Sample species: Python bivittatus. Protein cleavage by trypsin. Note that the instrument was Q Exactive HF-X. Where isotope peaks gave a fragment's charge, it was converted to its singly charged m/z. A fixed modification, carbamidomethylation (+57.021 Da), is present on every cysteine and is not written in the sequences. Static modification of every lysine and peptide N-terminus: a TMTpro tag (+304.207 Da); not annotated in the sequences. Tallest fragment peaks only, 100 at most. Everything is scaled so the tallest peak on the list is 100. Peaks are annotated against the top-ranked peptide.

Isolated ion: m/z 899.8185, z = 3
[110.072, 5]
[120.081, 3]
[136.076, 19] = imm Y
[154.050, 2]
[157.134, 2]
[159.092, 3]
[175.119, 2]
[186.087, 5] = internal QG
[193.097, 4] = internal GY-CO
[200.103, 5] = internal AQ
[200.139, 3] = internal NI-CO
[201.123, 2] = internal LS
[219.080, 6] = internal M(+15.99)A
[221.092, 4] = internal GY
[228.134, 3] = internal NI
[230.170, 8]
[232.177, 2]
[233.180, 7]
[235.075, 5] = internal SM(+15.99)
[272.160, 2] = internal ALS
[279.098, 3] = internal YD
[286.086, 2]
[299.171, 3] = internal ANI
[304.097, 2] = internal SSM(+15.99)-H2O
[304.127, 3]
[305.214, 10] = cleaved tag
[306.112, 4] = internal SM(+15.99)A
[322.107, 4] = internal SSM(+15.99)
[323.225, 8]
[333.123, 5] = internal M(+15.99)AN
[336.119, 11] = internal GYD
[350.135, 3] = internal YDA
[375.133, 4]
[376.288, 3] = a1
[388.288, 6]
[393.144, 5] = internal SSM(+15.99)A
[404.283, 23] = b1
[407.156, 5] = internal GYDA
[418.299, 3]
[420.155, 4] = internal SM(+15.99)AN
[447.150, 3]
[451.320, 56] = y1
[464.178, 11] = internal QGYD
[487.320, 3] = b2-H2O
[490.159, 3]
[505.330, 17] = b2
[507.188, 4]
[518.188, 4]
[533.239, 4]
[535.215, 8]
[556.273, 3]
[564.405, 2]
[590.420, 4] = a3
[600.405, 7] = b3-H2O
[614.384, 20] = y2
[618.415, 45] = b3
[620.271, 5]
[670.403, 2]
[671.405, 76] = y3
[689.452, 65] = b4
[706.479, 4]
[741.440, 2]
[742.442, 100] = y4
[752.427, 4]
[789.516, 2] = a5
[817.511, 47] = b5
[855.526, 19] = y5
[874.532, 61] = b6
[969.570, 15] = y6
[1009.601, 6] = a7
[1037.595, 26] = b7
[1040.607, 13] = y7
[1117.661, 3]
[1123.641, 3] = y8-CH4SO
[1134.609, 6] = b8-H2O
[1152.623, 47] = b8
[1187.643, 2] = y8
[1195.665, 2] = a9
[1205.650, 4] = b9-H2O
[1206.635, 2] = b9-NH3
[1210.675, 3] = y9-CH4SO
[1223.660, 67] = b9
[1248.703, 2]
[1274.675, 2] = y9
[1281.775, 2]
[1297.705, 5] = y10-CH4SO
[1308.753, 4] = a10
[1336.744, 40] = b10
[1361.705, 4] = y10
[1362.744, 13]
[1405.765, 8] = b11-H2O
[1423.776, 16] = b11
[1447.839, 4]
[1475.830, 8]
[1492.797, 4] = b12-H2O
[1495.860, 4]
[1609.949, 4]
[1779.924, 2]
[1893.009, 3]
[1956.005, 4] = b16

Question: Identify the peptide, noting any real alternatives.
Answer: VTIAQGYDALSSM(+15.99)ANIAGYK
How sure: near certain, 99%